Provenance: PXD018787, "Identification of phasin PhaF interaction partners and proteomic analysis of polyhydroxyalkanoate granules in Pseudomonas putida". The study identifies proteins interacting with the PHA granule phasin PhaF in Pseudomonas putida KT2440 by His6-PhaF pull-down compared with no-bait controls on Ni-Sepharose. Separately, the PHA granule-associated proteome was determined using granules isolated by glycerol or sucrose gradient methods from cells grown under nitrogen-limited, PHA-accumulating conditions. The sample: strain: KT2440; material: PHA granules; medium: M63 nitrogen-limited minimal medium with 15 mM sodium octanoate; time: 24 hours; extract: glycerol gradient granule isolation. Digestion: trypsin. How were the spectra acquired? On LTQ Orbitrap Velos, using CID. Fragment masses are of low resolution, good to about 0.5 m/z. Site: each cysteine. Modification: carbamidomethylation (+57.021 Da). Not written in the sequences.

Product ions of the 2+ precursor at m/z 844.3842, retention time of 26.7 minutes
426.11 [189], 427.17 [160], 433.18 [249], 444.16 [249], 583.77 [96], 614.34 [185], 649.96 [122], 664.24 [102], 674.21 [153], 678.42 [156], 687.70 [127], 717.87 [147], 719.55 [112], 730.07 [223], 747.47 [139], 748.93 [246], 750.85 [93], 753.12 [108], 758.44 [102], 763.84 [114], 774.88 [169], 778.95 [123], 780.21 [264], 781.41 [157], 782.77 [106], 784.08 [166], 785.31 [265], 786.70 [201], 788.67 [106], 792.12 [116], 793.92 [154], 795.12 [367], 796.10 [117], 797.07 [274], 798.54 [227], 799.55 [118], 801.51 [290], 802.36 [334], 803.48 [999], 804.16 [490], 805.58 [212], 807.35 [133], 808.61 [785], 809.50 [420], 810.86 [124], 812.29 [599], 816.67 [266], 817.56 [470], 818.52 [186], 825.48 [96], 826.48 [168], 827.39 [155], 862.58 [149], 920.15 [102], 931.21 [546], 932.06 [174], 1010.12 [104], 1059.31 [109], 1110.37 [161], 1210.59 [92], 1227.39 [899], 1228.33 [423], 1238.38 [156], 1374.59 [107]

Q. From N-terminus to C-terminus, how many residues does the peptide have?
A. Residues: 15.

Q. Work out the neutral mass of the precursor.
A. Mass (neutral) 1686.754 Da, computed as (m/z − 1.00728) × 2.

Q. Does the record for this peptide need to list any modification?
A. Yes, as follows: oxidation on M4.

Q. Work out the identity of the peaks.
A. 433.18 -> y4, 444.16 -> b4-NH3, 614.34 -> y11^2, 674.21 -> y6, 687.70 -> y12^2, 780.21 -> y14^2, 785.31 -> y7-NH3, 802.36 -> y7, 931.21 -> y8, 932.06 -> y8 isotope, 1059.31 -> y9, 1110.37 -> b10-NH3, 1227.39 -> y11, 1228.33 -> y11 isotope, 1238.38 -> b11-NH3, 1374.59 -> y12

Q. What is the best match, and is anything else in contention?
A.
1. QGQM(ox)PAQEQLQGNDK | near certain

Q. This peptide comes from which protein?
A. Cbb3-type cytochrome c oxidase subunit (ccoP-II, Q88F41), residues 290 to 304.

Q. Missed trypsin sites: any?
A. None present.

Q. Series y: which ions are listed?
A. y4, y6, y7, y8, y9, y11, y12 and y14.

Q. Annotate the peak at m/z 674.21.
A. Peak at m/z 674.21, assigned y6: the last 6 residues (LQGNDK), charge 1+.